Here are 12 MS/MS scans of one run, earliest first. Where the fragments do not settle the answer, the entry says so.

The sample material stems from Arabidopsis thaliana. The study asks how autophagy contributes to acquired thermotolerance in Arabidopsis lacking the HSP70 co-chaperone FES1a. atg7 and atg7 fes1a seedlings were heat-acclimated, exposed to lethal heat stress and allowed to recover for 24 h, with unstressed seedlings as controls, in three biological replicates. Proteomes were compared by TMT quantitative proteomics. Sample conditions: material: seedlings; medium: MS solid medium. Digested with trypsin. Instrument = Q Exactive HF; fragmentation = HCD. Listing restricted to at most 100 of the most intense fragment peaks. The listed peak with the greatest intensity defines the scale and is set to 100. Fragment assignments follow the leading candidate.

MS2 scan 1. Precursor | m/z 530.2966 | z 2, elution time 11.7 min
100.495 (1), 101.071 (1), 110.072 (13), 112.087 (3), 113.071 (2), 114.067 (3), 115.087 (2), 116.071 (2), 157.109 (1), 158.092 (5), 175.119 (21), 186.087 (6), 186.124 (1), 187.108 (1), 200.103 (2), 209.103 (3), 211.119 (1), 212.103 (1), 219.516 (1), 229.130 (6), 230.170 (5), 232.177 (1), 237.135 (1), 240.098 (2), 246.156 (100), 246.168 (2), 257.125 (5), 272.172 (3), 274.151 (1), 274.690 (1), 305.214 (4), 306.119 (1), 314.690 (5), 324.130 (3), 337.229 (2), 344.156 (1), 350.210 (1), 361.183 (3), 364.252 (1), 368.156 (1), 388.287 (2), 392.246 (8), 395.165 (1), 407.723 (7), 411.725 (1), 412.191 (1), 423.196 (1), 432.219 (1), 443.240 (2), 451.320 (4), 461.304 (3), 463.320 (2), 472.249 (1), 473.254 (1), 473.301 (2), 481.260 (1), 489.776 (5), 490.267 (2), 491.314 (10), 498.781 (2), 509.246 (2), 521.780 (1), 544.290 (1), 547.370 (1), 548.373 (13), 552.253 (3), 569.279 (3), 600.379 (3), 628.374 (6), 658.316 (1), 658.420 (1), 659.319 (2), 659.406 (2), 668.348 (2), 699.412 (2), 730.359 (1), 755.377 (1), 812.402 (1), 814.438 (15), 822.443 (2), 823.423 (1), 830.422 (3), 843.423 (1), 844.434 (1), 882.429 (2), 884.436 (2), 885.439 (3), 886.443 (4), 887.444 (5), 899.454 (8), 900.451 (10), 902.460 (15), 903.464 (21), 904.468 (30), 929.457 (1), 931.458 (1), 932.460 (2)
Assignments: y1 175.12, y2 246.16, y3 361.18, y4 432.22, y5 569.28, y6 668.35, b1 392.25, b2 491.31, b3 628.37, b4 699.41, b4²⁺ 350.21, b5 814.44, b5²⁺ 407.72, b6²⁺ 443.24, y1-H2O 157.11, y1-NH3 158.09, y2-NH3 229.13, y3-NH3 344.16, y5-NH3 552.25, b2-H2O 473.30, a1 364.25, a2 463.32, a3 600.38, p-NH3²⁺ 521.78, int(HA) 209.10, int(VH) 237.14, int(HAD) 324.13, int(HADA) 395.17, int(VHAD) 423.20, immonium H 110.07, immonium R-NH3 112.09, intact tag 305.21
Best match: (tmtpro)-SVHADAR - very strong, 99%
Chemical formula: C38[13C]7H75N13[15N]2O14; Bond coverage: 6 of 6

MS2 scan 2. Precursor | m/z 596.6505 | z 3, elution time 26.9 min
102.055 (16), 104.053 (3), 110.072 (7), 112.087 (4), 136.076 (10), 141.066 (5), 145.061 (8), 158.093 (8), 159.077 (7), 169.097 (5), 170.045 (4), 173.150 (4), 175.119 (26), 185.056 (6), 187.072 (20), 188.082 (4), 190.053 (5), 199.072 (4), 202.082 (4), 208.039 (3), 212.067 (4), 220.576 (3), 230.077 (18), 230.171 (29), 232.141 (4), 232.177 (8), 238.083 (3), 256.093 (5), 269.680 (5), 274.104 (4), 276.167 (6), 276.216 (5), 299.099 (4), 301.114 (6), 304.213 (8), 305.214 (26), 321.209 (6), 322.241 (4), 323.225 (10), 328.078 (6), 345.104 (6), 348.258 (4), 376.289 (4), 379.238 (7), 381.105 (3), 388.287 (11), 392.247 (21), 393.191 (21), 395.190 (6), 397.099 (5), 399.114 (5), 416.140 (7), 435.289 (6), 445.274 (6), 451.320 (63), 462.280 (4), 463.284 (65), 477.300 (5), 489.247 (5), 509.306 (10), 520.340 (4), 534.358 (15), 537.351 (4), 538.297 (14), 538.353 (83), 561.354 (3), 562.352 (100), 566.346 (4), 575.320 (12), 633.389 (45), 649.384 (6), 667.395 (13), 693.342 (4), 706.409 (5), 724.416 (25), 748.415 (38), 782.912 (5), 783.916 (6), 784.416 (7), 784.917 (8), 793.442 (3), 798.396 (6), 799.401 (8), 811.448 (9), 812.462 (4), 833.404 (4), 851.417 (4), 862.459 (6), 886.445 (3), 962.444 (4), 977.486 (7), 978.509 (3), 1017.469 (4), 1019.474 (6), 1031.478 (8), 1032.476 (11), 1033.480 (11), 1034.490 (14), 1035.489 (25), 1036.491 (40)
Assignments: y1 451.32, y2 538.35, y2²⁺ 269.68, y3 667.40, y4 724.42, y5 811.45, b1 392.25, b2 463.28, b3 562.35, b4 633.39, b5 748.42, b6 862.46, b7 977.49, y2-H2O 520.34, y3-H2O 649.38, y4-H2O 706.41, y5-H2O 793.44, b2-H2O 445.27, a2 435.29, a3 534.36, int(SG) 145.06, int(AD-CO) 159.08, int(AD) 187.07, int(DN-CO) 202.08, int(DN) 230.08, int(SGE-H2O) 256.09, int(SGE) 274.10, int(ADN) 301.11, int(DND) 345.10, int(ADND) 416.14, immonium E 102.06, intact tag 305.21
Best match: (tmtpro)-SAVADNDSGESK(tmtpro) - strong, 90%
Chemical formula: C61[13C]14H124N16[15N]4O29; Bond coverage: 11 of 11; Protein: Probable prolyl 4-hydroxylase 4 (P4H4, Q8LAN3)

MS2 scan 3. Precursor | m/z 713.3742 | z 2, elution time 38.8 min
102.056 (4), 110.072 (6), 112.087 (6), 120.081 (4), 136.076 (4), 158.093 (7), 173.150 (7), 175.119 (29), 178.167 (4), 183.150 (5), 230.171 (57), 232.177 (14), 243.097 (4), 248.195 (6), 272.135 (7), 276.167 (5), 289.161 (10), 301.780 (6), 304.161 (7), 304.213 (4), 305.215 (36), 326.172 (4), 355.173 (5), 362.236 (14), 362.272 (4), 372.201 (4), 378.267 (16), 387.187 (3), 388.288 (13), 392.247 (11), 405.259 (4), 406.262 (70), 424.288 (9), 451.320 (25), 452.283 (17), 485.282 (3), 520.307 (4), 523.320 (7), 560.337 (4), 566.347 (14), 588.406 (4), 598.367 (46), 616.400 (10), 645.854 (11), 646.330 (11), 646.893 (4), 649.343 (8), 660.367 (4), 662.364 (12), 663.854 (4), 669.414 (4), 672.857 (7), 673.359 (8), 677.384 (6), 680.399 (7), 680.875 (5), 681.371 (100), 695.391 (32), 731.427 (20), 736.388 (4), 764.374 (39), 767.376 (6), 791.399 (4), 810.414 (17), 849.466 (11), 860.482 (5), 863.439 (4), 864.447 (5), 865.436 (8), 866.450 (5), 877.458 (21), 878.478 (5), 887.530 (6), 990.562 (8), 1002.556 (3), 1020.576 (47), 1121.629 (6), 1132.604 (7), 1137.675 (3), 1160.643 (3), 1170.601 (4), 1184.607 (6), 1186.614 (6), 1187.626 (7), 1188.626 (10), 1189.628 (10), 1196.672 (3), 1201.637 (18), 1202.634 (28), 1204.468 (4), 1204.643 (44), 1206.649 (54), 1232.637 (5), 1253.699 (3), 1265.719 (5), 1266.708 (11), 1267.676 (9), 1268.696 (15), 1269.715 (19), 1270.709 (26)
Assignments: y1 175.12, y2 289.16, y5 662.36, b1 392.25, b2 520.31, b3 649.34, b4 764.37, b5 877.46, y1-NH3 158.09, y2-NH3 272.14, y3-CH4SO 372.20, y4-CH4SO 485.28, y5-CH4SO 598.37, b8-CH4SO 1187.63, a5 849.47, p-CH4SO²⁺ 681.37, immonium E 102.06, immonium R-NH3 112.09, intact tag 305.22, b8-CH4SO M+1 1188.63, b8-CH4SO M+2 1189.63
Best match: (tmtpro)-SQEDILM(ox)NR - strong, 90%
Chemical formula: C52[13C]7H101N15[15N]2O21S; Bond coverage: 7 of 8

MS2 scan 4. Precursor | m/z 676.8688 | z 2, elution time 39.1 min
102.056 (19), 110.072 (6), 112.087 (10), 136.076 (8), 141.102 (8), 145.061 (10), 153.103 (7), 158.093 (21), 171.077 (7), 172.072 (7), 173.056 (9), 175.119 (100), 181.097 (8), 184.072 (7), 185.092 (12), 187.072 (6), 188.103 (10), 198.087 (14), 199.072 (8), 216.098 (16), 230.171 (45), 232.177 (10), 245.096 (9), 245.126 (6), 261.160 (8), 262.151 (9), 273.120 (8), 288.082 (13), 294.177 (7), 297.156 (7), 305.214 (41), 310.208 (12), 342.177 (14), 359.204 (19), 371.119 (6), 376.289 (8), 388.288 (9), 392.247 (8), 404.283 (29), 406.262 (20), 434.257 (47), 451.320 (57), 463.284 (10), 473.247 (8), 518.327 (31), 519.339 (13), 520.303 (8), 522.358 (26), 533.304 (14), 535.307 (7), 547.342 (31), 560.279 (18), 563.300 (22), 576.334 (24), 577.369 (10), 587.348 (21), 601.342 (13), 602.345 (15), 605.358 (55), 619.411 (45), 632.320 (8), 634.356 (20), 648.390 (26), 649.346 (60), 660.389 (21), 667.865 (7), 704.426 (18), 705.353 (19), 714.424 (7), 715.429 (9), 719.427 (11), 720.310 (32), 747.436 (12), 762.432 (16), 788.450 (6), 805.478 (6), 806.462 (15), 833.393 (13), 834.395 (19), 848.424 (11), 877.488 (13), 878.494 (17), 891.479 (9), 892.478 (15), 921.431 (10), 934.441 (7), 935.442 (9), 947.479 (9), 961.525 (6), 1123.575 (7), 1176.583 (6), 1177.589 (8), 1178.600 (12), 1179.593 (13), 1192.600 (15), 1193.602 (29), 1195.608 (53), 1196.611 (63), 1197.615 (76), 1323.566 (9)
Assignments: y1 175.12, y7 705.35, y8 834.40, y9 947.48, b1 406.26, b3 648.39, b4 719.43, b5 806.46, y1-NH3 158.09, y2-NH3 273.12, b5-H2O 788.45, p-H2O²⁺ 667.87, immonium E 102.06, immonium R-NH3 112.09, intact tag 305.21
Best match: (tmtpro)-TLEASVSADR - very strong, 99%
Chemical formula: C50[13C]7H98N14[15N]2O21; Bond coverage: 6 of 9

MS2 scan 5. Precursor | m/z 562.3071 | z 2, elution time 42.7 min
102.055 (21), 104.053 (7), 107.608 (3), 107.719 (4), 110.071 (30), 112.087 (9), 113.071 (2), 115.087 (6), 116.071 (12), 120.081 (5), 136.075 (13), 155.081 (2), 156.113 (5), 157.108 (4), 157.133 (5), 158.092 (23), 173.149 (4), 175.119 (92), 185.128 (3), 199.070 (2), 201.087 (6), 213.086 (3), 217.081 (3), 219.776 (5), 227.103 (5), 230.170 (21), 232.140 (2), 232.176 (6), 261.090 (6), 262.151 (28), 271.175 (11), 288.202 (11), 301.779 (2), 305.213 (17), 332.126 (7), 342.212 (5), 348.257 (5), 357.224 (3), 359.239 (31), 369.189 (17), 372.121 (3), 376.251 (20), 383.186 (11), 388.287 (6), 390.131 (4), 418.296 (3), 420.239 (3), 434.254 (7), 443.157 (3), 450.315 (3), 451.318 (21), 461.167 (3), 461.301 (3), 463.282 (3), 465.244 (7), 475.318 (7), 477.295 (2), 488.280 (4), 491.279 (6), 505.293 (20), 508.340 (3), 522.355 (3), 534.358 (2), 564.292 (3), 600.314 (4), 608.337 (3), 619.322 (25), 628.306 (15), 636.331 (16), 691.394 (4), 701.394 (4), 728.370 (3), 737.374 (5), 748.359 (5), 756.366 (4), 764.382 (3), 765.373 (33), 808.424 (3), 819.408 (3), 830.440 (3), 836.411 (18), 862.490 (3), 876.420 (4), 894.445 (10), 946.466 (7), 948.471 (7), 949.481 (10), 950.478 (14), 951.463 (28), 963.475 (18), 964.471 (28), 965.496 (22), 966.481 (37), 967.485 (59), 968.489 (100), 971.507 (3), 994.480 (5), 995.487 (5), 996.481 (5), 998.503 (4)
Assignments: y1 175.12, y2 288.20, y3 359.24, y4 488.28, y5 619.32, y6 748.36, b1 376.25, b2 505.29, b3 636.33, b4 765.37, b5 836.41, y1-H2O 157.11, y1-NH3 158.09, y2-NH3 271.18, y3-NH3 342.21, a1 348.26, a2 477.30, a3 608.34, a4 737.37, int(MEA) 332.13, int(EME-H2O) 372.12, int(EME) 390.13, int(EMEA) 461.17, immonium E 102.06, immonium M 104.05, immonium R-NH3 112.09, intact tag 305.21
Best match: (tmtpro)-AEMEALR - very strong, 99%
Chemical formula: C41[13C]7H83N11[15N]2O15S; Bond coverage: 6 of 6

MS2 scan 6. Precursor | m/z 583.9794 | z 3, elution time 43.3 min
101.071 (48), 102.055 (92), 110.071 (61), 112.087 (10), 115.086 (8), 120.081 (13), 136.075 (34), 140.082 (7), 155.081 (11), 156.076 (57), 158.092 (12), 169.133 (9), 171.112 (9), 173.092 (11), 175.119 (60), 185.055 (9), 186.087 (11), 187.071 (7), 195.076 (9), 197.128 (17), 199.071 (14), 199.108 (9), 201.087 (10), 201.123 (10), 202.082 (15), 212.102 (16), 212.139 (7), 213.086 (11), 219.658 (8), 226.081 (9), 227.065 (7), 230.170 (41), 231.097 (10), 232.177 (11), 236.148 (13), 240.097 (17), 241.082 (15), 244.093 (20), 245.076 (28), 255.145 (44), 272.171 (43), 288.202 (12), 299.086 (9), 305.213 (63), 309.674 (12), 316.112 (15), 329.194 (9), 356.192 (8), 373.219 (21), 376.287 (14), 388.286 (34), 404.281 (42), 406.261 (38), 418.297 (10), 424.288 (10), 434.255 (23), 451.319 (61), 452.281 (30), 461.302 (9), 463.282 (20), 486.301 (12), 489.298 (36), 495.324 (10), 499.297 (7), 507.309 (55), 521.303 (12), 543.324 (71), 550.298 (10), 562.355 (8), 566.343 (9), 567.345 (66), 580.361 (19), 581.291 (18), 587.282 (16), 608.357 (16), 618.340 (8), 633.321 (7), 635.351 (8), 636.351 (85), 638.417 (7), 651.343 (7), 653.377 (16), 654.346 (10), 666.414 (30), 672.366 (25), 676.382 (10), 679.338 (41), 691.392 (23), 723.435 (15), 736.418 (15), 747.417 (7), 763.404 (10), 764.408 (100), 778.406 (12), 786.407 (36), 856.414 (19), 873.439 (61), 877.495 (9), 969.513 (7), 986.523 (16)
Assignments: y1 175.12, y2 272.17, y3 373.22, y4 486.30, y5 543.32, y6 672.37, y7 786.41, y8 873.44, y9 986.52, b1 406.26, b2 507.31, b3 636.35, b4 764.41, b5 877.50, y1-NH3 158.09, y2-NH3 255.15, y3-NH3 356.19, y8-NH3 856.41, b2-H2O 489.30, b3-H2O 618.34, a3 608.36, a4 736.42, immonium Q 101.07, immonium E 102.06, immonium R-NH3 112.09, intact tag 305.21
Best match: (tmtpro)-TTEQLSNEGLTPR - very strong, 99%
Chemical formula: C67[13C]7H125N19[15N]2O27; Bond coverage: 12 of 12

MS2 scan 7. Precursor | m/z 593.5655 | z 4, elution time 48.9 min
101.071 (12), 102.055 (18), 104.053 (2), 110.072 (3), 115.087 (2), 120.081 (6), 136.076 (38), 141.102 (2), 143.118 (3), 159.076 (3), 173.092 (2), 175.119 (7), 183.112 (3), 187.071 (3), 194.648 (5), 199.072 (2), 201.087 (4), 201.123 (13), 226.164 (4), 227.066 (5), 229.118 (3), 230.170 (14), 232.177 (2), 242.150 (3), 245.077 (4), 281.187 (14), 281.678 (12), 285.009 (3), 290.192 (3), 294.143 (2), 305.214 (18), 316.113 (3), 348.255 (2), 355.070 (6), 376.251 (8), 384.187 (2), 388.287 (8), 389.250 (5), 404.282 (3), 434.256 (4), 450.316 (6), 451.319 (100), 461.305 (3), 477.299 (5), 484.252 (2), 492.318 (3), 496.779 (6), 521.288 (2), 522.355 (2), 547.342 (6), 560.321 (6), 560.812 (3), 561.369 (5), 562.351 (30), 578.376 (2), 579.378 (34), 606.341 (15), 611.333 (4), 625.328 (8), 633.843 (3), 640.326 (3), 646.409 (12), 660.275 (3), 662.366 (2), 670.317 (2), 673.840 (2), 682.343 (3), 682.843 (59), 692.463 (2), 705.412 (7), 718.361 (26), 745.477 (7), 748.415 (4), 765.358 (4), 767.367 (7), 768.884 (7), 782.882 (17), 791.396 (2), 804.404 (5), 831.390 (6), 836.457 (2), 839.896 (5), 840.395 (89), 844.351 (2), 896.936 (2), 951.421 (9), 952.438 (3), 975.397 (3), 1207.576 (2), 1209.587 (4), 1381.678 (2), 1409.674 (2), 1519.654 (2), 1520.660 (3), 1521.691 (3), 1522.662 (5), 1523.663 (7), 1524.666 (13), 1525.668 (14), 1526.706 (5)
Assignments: y1 451.32, y1²⁺ 226.16, y2 579.38, y2²⁺ 290.19, y3 692.46, b1 376.25, b2 477.30, b3 606.34, b4 705.41, b5 836.46, b6²⁺ 496.78, b7²⁺ 560.81, b8²⁺ 625.33, b9²⁺ 682.84, b10²⁺ 718.36, b11²⁺ 782.88, b12²⁺ 840.40, b13²⁺ 896.94, y2-H2O 561.37, y2-NH3 562.35, y2-NH3²⁺ 281.68, b9-H2O²⁺ 673.84, b12-H2O²⁺ 831.39, a1 348.26, int(DA-CO) 159.08, int(AE-CO) 173.09, int(DA) 187.07, int(AE) 201.09, int(EV-CO) 201.12, int(ED-H2O) 227.07, int(EV) 229.12, int(LQ) 242.15, int(ED) 245.08, int(EDA) 316.11, immonium Q 101.07, immonium E 102.06, immonium M 104.05, intact tag 305.21
Best match: (tmtpro)-ATEVMRQEDAEDLQK(tmtpro) - very strong, 99%
Chemical formula: C87[13C]14H169N23[15N]4O35S; Bond coverage: 14 of 14

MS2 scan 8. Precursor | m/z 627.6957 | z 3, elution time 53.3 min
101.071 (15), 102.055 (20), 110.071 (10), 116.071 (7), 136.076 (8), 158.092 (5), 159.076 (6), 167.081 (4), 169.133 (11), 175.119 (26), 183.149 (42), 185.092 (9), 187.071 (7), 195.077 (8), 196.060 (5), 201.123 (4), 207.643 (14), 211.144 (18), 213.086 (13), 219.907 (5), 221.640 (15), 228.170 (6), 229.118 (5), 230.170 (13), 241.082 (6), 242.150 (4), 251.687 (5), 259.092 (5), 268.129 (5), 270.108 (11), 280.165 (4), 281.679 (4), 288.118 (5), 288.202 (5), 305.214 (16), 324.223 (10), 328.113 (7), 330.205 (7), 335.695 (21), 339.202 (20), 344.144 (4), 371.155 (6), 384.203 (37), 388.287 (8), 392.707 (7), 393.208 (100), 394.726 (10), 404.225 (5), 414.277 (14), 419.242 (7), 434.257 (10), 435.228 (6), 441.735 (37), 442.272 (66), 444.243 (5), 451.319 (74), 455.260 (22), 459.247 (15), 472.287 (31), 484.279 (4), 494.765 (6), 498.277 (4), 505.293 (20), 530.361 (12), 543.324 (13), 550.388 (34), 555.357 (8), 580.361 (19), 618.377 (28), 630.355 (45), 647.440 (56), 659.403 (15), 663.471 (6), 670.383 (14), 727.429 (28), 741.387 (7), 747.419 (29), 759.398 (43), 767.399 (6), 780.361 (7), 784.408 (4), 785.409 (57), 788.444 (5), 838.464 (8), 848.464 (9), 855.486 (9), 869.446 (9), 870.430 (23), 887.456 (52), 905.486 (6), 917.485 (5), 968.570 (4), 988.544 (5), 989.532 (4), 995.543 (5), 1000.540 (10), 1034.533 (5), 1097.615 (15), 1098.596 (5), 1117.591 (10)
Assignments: y1 451.32, y2 550.39, y3 647.44, y3²⁺ 324.22, b1 434.26, b2 505.29, b3 618.38, b4 747.42, b5 848.46, b6 905.49, b7 1034.53, immonium E 102.06, intact tag 305.21
Best match: (tmtpro)-EAIETGETVPVK(tmtpro) - strong, 90%
Chemical formula: C71[13C]14H143N15[15N]4O27; Bond coverage: 10 of 11
Likely co-fragmented peptide: (tmtpro)-HIDDPLQESAPSIR (3+), giving y1 175.12, y2 288.20, y4 472.29, y5 543.32, b2 555.36, y6 630.36, b3 670.38, y7 759.40, b4 785.41, y8 887.46, b6 995.54, y9 1000.54

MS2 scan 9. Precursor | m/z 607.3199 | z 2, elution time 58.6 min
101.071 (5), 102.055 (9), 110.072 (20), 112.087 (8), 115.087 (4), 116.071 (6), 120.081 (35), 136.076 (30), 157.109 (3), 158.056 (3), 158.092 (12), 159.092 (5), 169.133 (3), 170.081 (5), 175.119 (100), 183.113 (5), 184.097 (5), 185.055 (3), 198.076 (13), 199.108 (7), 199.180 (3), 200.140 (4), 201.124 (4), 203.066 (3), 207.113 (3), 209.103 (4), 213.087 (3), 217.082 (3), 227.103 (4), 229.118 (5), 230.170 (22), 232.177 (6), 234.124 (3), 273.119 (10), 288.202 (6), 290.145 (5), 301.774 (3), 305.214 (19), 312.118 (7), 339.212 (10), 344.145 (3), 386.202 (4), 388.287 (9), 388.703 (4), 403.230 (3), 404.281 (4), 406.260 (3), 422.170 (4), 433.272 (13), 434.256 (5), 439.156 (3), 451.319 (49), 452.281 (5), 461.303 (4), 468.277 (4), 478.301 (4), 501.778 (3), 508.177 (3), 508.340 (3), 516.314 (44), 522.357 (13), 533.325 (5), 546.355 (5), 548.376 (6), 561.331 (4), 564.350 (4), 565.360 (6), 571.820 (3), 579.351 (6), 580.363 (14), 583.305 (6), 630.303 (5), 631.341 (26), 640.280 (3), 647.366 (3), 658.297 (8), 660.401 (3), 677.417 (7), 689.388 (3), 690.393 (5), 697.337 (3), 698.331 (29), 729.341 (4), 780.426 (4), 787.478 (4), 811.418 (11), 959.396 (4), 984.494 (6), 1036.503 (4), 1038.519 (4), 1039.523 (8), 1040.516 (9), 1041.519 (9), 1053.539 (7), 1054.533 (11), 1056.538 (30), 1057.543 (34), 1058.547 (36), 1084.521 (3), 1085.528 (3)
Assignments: y1 175.12, y2 288.20, y3 403.23, y5 631.34, b1 468.28, b2 583.31, b4 811.42, b6 1039.52, y1-H2O 157.11, y1-NH3 158.09, y3-NH3 386.20, y6-NH3 729.34, int(DLD) 344.15, immonium R-NH3 112.09, immonium Y 136.08, intact tag 305.21
Best match: (tmtpro)-YDLDDLR - weak, 50%; alternatively (tmtpro)-YDDLDLR - weak, 40%

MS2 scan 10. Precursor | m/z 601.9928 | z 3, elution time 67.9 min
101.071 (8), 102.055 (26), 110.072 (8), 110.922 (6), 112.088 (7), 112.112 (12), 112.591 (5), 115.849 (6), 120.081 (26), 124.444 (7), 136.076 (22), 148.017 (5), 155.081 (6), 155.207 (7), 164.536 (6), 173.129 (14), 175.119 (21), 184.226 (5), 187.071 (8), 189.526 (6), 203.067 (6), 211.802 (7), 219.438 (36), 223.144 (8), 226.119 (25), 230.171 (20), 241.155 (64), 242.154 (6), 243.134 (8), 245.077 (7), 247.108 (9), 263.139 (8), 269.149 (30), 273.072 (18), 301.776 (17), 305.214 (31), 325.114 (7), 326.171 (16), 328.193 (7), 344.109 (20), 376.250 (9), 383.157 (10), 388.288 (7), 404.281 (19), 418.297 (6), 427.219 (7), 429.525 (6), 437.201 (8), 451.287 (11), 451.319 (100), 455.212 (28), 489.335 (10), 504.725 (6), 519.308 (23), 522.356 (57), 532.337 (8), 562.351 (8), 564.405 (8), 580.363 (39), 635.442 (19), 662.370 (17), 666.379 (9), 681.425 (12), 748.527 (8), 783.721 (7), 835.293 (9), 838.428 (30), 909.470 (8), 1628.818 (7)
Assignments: y1 451.32, y2 580.36, b1 404.28, b2 519.31, b3 666.38, b5 838.43, b6 909.47, y2-H2O 562.35, immonium E 102.06, immonium F 120.08, intact tag 305.21
Best match: (tmtpro)-VDFGDADSLEK(tmtpro) - very strong, 99%
Chemical formula: C67[13C]14H128N14[15N]4O27; Bond coverage: 7 of 10

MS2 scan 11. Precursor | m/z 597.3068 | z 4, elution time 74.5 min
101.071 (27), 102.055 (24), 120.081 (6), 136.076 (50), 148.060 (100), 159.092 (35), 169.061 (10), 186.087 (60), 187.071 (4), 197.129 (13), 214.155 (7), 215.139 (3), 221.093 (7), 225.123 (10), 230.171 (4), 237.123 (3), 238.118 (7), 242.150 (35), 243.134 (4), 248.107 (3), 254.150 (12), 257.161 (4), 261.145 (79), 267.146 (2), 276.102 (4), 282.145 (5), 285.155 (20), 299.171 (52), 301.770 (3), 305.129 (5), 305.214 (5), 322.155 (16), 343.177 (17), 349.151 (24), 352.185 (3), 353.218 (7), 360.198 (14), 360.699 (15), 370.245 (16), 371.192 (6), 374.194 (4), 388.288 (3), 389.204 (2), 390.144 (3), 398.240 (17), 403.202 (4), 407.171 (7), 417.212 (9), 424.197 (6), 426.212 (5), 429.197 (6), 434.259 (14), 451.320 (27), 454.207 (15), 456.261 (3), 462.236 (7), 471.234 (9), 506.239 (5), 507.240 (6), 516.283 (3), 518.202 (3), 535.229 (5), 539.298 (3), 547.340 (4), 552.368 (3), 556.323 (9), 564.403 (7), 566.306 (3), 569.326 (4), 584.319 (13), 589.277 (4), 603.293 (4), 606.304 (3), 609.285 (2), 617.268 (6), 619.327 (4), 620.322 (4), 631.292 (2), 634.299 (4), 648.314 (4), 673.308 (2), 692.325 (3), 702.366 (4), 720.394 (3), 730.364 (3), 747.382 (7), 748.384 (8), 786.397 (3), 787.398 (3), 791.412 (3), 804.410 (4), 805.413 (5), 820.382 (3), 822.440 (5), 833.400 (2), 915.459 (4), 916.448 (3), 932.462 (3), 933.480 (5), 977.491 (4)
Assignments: y1 451.32, y2 552.37, b1 434.26, b2 547.34, b4 791.41, b6 977.49, immonium E 102.06, immonium Y 136.08, intact tag 305.21
Best match: (tmtpro)-ELEDADYLAYAM(ox)ETK(tmtpro) - strong, 90%
Chemical formula: C93[13C]14H166N18[15N]4O36S; Bond coverage: 6 of 14

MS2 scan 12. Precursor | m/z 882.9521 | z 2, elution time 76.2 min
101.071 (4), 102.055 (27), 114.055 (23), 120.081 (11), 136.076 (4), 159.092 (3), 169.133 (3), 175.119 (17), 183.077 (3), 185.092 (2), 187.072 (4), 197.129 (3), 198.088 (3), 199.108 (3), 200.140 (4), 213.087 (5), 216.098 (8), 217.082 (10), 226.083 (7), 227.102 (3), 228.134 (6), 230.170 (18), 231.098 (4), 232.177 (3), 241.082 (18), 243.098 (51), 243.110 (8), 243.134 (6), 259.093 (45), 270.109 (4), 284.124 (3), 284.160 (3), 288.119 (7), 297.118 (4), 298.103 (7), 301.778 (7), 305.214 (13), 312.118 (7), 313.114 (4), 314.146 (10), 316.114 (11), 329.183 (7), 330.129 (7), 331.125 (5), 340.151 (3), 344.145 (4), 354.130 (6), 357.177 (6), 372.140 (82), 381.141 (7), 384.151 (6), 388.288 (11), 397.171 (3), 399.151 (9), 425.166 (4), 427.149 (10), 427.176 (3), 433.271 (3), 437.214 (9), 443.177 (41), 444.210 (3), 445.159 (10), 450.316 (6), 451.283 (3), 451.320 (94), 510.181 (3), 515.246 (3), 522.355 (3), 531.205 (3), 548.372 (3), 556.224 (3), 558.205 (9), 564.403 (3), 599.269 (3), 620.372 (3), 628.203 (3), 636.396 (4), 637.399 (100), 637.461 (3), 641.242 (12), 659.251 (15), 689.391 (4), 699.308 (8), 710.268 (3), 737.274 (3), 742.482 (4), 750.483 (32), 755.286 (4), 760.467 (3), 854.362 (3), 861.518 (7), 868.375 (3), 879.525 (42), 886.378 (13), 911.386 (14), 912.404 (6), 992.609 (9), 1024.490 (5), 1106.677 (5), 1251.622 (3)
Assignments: y1 451.32, y2 637.40, y3 750.48, y4 879.53, y5 992.61, b1 114.06, b2 243.10, b3 372.14, b4 443.18, b5 558.21, b6 659.25, b8 886.38, y2-NH3 620.37, y4-H2O 861.52, b3-H2O 354.13, b4-H2O 425.17, b6-H2O 641.24, b7-H2O 755.29, b8-H2O 868.38, a3 344.15, int(AD) 187.07, int(TN-H2O) 198.09, int(NI-CO) 200.14, int(TN) 216.10, int(DT) 217.08, int(NI) 228.13, int(EE-CO) 231.10, int(EE-H2O) 241.08, int(IE) 243.13, int(EE) 259.09, int(ADT-H2O) 270.11, int(ADT) 288.12, int(EAD-H2O) 298.10, int(EEA-H2O) 312.12, int(DTN-H2O) 313.11, int(EAD) 316.11, int(TNI) 329.18, int(EEA) 330.13, int(DTN) 331.13, int(NIE) 357.18, int(DTNI) 444.21, int(EEAD) 445.16, immonium E 102.06, immonium W 159.09, intact tag 305.21
Best match: (ac)-AEEADTNIEIWK(tmtpro) - very strong, 99%
Chemical formula: C72[13C]7H122N16[15N]2O27; Bond coverage: 11 of 11; Protein: Eukaryotic peptide chain release factor subunit 1-2 (ERF1-2, Q9LPV8)